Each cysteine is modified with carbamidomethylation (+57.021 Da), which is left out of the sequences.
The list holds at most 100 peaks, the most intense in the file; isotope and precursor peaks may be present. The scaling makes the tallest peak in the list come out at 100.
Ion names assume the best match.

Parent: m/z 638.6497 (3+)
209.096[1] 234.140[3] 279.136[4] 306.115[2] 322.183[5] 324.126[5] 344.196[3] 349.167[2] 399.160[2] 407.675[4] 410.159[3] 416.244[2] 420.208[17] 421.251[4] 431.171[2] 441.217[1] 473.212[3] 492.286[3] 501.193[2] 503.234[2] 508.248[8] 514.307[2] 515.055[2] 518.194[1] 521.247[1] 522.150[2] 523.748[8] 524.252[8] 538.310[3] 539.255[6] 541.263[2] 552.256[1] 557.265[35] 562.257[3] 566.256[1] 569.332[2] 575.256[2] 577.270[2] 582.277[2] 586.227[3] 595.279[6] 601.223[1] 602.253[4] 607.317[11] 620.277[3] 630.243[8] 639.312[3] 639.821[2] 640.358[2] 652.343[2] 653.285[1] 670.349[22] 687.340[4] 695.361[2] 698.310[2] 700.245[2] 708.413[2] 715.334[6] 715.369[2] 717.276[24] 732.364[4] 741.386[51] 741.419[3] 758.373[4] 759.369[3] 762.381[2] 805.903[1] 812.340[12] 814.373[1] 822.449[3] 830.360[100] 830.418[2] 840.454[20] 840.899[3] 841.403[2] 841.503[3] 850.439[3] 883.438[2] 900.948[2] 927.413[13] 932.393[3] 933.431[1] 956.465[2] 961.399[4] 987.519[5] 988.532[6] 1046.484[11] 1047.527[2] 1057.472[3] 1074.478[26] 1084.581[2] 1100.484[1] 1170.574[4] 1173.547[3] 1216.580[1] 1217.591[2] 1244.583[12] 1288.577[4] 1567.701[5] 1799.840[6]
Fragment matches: y_2 +SK (234.140); y_3 +D (349.167); y_4 +A (420.208); y_5 +H (557.265); y_5++ (279.136); y_6 +I (670.349); y_7 +A (741.386); y_8 +V (840.454); y_9 +F (987.519); y_10 +P (1084.581); b_6 (715.334); b_7 +D (830.360); b_8 +P (927.413); b_9 +F (1074.478); b_10 +V (1173.547); b_11 +A (1244.583); b_15++ (840.899); y_5-H2O (539.255); y_6-H2O (652.343); y_8-H2O (822.449); b_6-NH3 (698.310); a_6 (687.340); a_9 (1046.484); int PFV (344.196); int VAIH (421.251); b_15++ 13C (841.403)
What it could be:
1. ISNRDEDPFVAIHADSK, secure, 99%
Modified residues: none
Elemental formula: C82H128N24O29
Calculated mass: 1912.9279 Da
Precursor error: -0.3 ppm
Explained intensity: 59%
Bond coverage: 10 of 16
Measured neutral mass: 1912.927 Da

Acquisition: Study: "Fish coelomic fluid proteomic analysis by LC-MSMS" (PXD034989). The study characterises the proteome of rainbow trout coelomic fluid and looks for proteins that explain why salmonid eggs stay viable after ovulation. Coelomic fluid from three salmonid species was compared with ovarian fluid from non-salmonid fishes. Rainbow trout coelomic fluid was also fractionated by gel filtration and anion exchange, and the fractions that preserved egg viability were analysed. Proteolysis: trypsin. Instrument | timsTOF Pro.